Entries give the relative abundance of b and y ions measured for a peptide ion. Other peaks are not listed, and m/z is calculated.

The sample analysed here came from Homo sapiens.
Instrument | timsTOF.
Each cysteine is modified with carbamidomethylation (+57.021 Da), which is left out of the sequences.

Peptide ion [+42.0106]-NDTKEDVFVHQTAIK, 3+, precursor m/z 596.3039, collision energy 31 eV
272.088 161 (b2)
331.234 345 (y3)
349.203 630 (y6(2+))
373.135 404 (b3)
432.282 196 (y4)
472.272 660 (y8(2+))
496.222 874 (b8(2+))
521.806 785 (y9(2+))
560.340 440 (y5)
579.319 642 (y10(2+))
614.286 476 (b10(2+))
643.841 500 (y11(2+))
697.399 999 (y6)
707.888 791 (y12(2+))
745.300 624 (b6)
758.412 684 (y13(2+))
764.357 886 (b13(2+))
796.468 595 (y7)
815.925 321 (y14(2+))
844.368 345 (b7)
943.536 494 (y8)
991.437 422 (b8)
1042.604 458 (y9)
1090.505 523 (b9)

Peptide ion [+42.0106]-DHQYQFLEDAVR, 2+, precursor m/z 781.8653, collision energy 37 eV
295.104 333 (b2)
423.162 500 (b3)
460.251 999 (y4)
586.226 599 (b4)
589.294 733 (y5)
702.378 426 (y6)
714.284 460 (b5)
849.446 246 (y7)
861.353 306 (b6)
977.505 500 (y8)
1140.568 280 (y9)
1218.506 873 (b9)
1268.627 340 (y10)

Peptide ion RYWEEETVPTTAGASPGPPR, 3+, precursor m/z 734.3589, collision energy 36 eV
262.153 608 (y5(2+))
369.224 224 (y3)
382.672 559 (b5(2+))
426.246 436 (y4)
497.717 224 (b7(2+))
506.265 265 (y11(2+))
523.299 280 (y5)
547.251 347 (b8(2+))
554.791 999 (y12(2+))
610.331 190 (y6)
635.294 224 (b4)
681.368 194 (y7)
696.825 574 (b11(2+))
738.389 500 (y8)
764.336 291 (b5)
809.426 373 (y9)
893.379 164 (b6)
910.474 369 (y10)
994.427 313 (b7)
1011.522 239 (y11)
1093.495 462 (b8)
1108.575 365 (y12)
1291.595 157 (b10)

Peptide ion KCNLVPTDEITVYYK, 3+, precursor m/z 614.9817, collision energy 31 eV
310.176 303 (y2)
403.176 415 (b3)
473.239 166 (y3)
516.260 352 (b4)
572.308 303 (y4)
614.808 406 (y10(2+))
615.328 999 (b5)
673.356 311 (y5)
786.440 182 (y6)
813.429 153 (b7)
915.482 232 (y7)
928.456 240 (b8)
1030.509 328 (y8)
1057.498 240 (b9)
1131.557 112 (y9)
1228.610 245 (y10)

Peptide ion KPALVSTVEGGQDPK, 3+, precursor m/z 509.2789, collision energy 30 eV
226.155 285 (b2)
244.166 296 (y2)
359.193 389 (y3)
410.276 598 (b4)
491.782 308 (b10(2+))
509.246 755 (y10(2+))
509.345 314 (b5)
520.293 715 (b11(2+))
544.273 999 (y5)
596.377 715 (b6)
601.294 679 (y6)
690.362 412 (b14(2+))
697.424 918 (b7)
730.337 482 (y7)
796.493 325 (b8)
829.405 616 (y8)
925.535 180 (b9)
1039.578 267 (b11)

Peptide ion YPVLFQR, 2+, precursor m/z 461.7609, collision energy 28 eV
261.123 389 (b2)
303.178 356 (y2)
450.246 967 (y3)
563.330 319 (y4)
662.398 772 (y5)
759.451 999 (y6)

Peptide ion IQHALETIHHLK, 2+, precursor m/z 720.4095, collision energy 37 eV
379.209 756 (b3)
397.256 999 (y3)
450.246 312 (b4)
534.315 812 (y4)
647.399 506 (y5)
692.373 718 (b6)
748.446 418 (y6)
793.420 325 (b7)
877.489 431 (y7)
906.504 562 (b8)
990.573 537 (y8)
1043.563 275 (b9)
1061.610 319 (y9)
1198.669 306 (y10)

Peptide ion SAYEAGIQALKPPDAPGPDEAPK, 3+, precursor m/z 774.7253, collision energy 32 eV
122.586 132 (y2(2+))
405.703 632 (y8(2+))
444.245 368 (y4)
451.182 999 (b4)
522.219 253 (b5)
566.803 763 (b11(2+))
579.241 419 (b6)
595.788 419 (y12(2+))
659.836 746 (y13(2+))
692.325 746 (b7)
713.346 408 (y7)
716.378 562 (y14(2+))
751.896 982 (y15(2+))
810.399 241 (y8)
815.925 534 (y16(2+))
820.384 344 (b8)
833.925 505 (b17(2+))
872.467 373 (y17(2+))
881.436 287 (y9)
882.452 614 (b18(2+))
891.421 321 (b9)
900.978 511 (y18(2+))
936.497 947 (y19(2+))
1001.018 442 (y20(2+))
1004.487 454 (b20(2+))
1004.505 207 (b10)
1082.550 368 (y21(2+))
1093.516 402 (y11)
1132.600 287 (b11)
1190.569 442 (y12)

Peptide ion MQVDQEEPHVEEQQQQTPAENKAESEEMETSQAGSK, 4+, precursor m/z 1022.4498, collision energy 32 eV
474.202 518 (b4)
490.262 324 (y5)
577.294 638 (y6)
602.260 278 (b5)
807.384 620 (y8)
982.426 999 (b16(2+))
1032.950 953 (b17(2+))
1062.474 426 (y20(2+))
1067.467 361 (y10)

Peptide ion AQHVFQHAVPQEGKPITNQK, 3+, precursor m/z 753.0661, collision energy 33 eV
337.162 396 (b3)
389.214 124 (y3)
436.230 281 (b4)
443.261 576 (y8(2+))
460.230 741 (b8(2+))
490.262 276 (y4)
507.783 529 (y9(2+))
509.764 603 (b9(2+))
583.299 493 (b5)
620.338 999 (y11(2+))
622.320 322 (b11(2+))
669.872 433 (y12(2+))
686.841 774 (b12(2+))
700.399 387 (y6)
705.391 483 (y13(2+))
711.357 414 (b6)
773.920 382 (y14(2+))
779.400 460 (b14(2+))
828.494 272 (y7)
837.950 212 (y15(2+))
848.416 493 (b7)
885.515 516 (y8)
911.484 414 (y16(2+))
919.453 318 (b8)
961.018 640 (y17(2+))
1014.558 249 (y9)
1018.522 331 (b9)
1029.548 419 (y18(2+))
1142.616 203 (y10)
1239.669 253 (y11)

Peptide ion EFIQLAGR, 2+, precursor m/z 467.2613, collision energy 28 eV
232.140 226 (y2)
277.118 196 (b2)
303.178 260 (y3)
416.262 993 (y4)
544.320 959 (y5)
657.404 999 (y6)
759.404 106 (b7)
804.473 230 (y7)

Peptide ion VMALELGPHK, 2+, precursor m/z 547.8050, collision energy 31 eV
231.116 230 (b2)
284.172 300 (y2)
302.153 252 (b3)
381.224 460 (y3)
415.237 208 (b4)
438.246 528 (y4)
551.330 590 (y5)
657.364 287 (b6)
680.373 606 (y6)
793.457 420 (y7)
864.494 999 (y8)
948.497 146 (b9)
995.534 214 (y9)

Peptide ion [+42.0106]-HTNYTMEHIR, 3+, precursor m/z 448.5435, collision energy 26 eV
213.135 770 (y3(2+))
281.124 371 (b2)
288.203 156 (y2)
330.143 493 (b5(2+))
395.167 683 (b3)
425.262 114 (y3)
475.232 166 (y7(2+))
554.305 999 (y4)
558.231 187 (b4)
582.777 451 (y9(2+))
585.256 333 (b9(2+))
659.278 354 (b5)
685.345 326 (y5)
786.393 392 (y6)
790.319 125 (b6)
919.361 166 (b7)
949.456 156 (y7)